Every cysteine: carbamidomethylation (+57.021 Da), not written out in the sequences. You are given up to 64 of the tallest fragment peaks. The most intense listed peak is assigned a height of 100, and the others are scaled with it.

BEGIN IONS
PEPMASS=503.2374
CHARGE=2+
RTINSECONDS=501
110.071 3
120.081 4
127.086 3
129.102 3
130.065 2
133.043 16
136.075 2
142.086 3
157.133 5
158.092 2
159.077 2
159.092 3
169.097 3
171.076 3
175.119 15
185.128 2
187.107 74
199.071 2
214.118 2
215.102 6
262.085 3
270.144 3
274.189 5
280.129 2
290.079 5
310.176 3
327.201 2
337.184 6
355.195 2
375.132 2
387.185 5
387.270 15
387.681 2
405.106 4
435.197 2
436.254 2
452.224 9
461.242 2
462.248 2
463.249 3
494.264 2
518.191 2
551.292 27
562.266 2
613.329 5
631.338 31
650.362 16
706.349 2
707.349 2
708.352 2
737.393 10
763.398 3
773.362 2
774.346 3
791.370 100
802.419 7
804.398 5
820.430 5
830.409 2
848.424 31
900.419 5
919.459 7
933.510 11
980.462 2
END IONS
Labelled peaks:
175.12,y1
274.19,y2
387.27,y3
631.34,y5
791.37,y6
215.10,b2
375.13,b3
158.09,y1-NH3
613.33,y5-H2O
773.36,y6-H2O
774.35,y6-NH3
387.19,y6-H2O^2+
187.11,a2
262.09,internal CE-CO
290.08,internal CE
405.11,internal CED
518.19,internal CEDL
133.04,Imm-C(cam)
Likeliest peptide: DVCEDLVR
Conf.: fairly confident
Next best: none
Mods: only the fixed ones | Error: +0.5 ppm | Matched intensity: 57% | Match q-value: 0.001 | Measured neutral mass: 1004.460 Da

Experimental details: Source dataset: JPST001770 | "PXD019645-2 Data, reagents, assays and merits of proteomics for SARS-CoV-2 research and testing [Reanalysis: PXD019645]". The peptides come from proteins digested with trypsin. Instrument of acquisition: Orbitrap Fusion Lumos.